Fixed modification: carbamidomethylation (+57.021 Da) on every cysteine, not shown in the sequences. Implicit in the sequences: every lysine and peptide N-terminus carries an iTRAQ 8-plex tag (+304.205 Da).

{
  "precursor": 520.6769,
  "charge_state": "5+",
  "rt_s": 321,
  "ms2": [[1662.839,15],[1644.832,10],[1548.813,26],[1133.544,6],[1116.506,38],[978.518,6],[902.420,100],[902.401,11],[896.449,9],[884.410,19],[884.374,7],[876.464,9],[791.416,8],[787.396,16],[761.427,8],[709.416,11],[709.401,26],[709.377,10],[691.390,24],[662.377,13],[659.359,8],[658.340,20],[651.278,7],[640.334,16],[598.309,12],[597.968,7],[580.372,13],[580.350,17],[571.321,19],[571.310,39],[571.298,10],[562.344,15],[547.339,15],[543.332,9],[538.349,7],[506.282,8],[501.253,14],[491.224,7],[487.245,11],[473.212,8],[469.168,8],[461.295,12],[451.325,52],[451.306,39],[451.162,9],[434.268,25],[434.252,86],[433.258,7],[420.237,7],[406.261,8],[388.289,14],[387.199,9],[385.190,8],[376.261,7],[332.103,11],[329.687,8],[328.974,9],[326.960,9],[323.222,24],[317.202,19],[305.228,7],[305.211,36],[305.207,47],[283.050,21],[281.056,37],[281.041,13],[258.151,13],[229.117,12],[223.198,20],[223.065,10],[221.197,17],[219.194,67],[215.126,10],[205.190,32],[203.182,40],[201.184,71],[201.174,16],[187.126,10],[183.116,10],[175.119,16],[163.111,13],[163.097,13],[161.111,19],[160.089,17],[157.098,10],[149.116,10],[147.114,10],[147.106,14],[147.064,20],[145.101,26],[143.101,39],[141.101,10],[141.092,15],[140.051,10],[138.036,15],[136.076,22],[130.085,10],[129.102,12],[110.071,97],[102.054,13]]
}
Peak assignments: 102.054 [imm(E)]; 110.071 [imm(H)]; 305.211 [tag ion]; 385.190 [b(4)-H2O++]; 406.261 [a(1)]; 434.252 [b(1)]; 451.325 [y(1)]; 469.168 [internal HSED]; 501.253 [b(6)++]; 562.344 [y(2)-H2O]; 571.310 [b(2)]; 580.350 [y(2)]; 597.968 [b(10)+++]; 640.334 [b(3)-H2O]; 658.340 [b(3)]; 662.377 [internal DKN]; 691.390 [y(3)-H2O]; 709.401 [y(3)]; 787.396 [b(4)]; 791.416 [internal DKNE]; 884.410 [b(5)-H2O]; 896.449 [b(10)++]; 902.420 [b(5)]; 1116.506 [b(7)]; 1548.813 [b(8)]; 1644.832 [b(9)-H2O]; 1662.839 [b(9)]
Peptide call: EHSEDVDKNEVEEK, 99%
PTMs: only the fixed ones
Formula: C89[13C]21H179N28[15N]3O40
Calculated monoisotopic mass: 2598.3541 Da
Share of listed intensity explained: 39%
Backbone bonds with an ion: 13 of 13
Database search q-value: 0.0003
Protein match: RanBD1 domain-containing protein (Ahy_A07g037366, A0A445CIJ3)
Position in protein: 168-181
Taxon: Arachis hypogaea
Precursor neutral mass: 2598.348 Da
Stretches of unproven order: none

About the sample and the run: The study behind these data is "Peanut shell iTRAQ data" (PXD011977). The material is from Arachis hypogaea. Experimental condition: run type: fraction series; material: shell; extract: high-pH reversed-phase peptide fraction; itraq channels: mixed treatment conditions. Proteins were cut into peptides with trypsin. The mass spectrometer was TripleTOF 5600.